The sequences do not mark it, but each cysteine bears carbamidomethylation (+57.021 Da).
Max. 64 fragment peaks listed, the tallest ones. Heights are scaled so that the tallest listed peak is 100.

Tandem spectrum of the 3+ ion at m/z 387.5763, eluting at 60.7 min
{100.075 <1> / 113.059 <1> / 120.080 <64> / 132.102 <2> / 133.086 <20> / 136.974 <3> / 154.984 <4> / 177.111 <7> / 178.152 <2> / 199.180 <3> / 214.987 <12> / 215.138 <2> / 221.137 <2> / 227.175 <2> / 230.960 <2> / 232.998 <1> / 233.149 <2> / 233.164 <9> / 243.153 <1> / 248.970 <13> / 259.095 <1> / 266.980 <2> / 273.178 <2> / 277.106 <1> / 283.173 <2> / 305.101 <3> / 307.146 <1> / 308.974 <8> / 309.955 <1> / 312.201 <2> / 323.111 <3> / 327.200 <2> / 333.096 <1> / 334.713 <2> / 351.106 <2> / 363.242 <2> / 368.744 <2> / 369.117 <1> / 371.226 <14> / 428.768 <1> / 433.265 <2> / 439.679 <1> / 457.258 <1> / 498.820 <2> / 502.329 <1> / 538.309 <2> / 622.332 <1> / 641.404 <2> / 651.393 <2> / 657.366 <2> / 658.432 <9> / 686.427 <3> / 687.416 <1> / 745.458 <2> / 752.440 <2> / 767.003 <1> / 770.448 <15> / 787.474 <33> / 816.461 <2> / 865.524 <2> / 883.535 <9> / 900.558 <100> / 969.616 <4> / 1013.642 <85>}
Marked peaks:
132.102: y1
233.149: y2
502.329: y4
658.432: y5
787.474: y6
900.558: y7
1013.642: y8
215.138: y2-H2O
641.404: y5-NH3
770.448: y6-NH3
883.535: y7-NH3
233.164: a2
199.180: internal LL-CO
227.175: internal LL
120.080: Imm-F
Plausible peptides: {"FLLERRLTL": "almost certain"}
Monoisotopic mass: 1159.7077 Da
Matched intensity: 69%
Cleavages seen: 7 of 8
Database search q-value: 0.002
Precursor neutral mass: 1159.707 Da

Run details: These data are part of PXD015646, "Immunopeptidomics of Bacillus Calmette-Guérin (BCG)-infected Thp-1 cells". The study looks for mycobacterial peptides presented by HLA molecules on THP-1 macrophages infected with BCG, to find new tuberculosis vaccine antigens. HLA class I (W6/32) peptides were eluted from infected cells under several conditions (live or heat-killed BCG, with or without IFN-gamma plus anti-IL10, harvested at 1 or 7 days). Each sample was split into two HPLC fraction pools. PMA-differentiated THP-1 cells infected with BCG-GFP; lysis, immunoprecipitation with W6/32 (HLA class I), acid elution, RP-HPLC cleanup into two pooled fractions (odd/even); nanoLC-MS/MS on Orbitrap Fusion Lumos, HCD, searched with no enzyme specificity. Sample details: organism: Homo sapiens infected with Mycobacterium bovis BCG; strain: THP-1; material: macrophage-like cells (PMA-differentiated); treatment: infection with BCG-GFP; extract: HLA class I-bound peptides (W6/32 immunoprecipitation); fraction: pooled odd HPLC fractions. The analysis was done without digesting the sample with a protease. Tandem mass spectra were obtained on Orbitrap Fusion Lumos.